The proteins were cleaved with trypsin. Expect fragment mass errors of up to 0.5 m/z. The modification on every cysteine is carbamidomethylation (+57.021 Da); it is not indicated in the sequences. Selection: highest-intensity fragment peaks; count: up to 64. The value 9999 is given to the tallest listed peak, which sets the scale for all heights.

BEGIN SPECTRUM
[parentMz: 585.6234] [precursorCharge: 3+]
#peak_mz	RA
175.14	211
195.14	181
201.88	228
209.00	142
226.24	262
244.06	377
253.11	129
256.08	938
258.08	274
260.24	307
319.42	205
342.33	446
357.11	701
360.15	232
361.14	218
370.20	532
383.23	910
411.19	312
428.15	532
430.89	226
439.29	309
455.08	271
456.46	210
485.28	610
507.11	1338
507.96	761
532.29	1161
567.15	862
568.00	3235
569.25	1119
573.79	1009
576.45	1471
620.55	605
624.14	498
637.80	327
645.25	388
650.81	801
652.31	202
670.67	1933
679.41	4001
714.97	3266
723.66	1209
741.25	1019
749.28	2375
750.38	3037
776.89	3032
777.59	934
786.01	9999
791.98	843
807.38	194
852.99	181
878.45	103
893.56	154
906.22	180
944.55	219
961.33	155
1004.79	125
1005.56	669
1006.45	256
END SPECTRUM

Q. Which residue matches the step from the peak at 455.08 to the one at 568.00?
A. The residue mass of leucine or isoleucine (L/I) is 113.08, which matches the gap of 112.92.

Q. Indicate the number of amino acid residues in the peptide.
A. 17 residues.

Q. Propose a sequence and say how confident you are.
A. {"(+26)-DNAKIDGATQSSPAEPK": 0.85}

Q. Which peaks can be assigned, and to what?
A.
244.06 → y(2)
256.08 → b(2)
455.08 → b(4)
456.46 → b(9)^2
568.00 → b(5)
650.81 → y(13)^2
714.97 → y(7) or y(14)^2
741.25 → y(15)-H2O^2
750.38 → y(15)^2

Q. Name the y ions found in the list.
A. y2, y13 and y15.